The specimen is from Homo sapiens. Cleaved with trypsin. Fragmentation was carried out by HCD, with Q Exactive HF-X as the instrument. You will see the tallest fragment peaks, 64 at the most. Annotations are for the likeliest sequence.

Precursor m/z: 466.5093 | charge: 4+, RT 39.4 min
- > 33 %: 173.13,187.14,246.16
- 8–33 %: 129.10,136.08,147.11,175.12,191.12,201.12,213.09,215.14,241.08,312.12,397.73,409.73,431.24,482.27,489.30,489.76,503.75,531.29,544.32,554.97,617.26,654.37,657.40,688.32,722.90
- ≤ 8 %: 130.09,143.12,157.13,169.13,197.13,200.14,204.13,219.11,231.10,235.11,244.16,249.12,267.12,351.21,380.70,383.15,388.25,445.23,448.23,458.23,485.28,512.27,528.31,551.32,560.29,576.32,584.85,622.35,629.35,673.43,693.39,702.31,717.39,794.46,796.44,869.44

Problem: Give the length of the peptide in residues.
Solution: Peptide length = 15 residues.

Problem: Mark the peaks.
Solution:
m/z 175.12: y1 +R
m/z 431.24: y3 +QQ
m/z 544.32: y4 +L
m/z 657.40: y5 +L
m/z 794.46: y6 +H
m/z 397.73: y6++
m/z 576.32: y9++ +PPY
m/z 654.37: y10++ +R
m/z 722.90: y11++ +H
m/z 482.27: y11+++
m/z 796.44: y12++ +F
m/z 531.29: y12+++
m/z 554.97: y13+++ +A
m/z 201.12: b2 +SL
m/z 173.13: a2
m/z 244.16: a3
m/z 191.12: internal-AF-CO
m/z 219.11: internal-AF
m/z 351.21: internal-RPP
m/z 512.27: internal-AFHR
m/z 136.08: imm Y

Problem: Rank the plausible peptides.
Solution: SLAFHRPPYHLLQQR
Confidence in the match: high

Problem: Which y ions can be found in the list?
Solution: y1, y3, y4, y5, y6, y9, y10, y11, y12 and y13.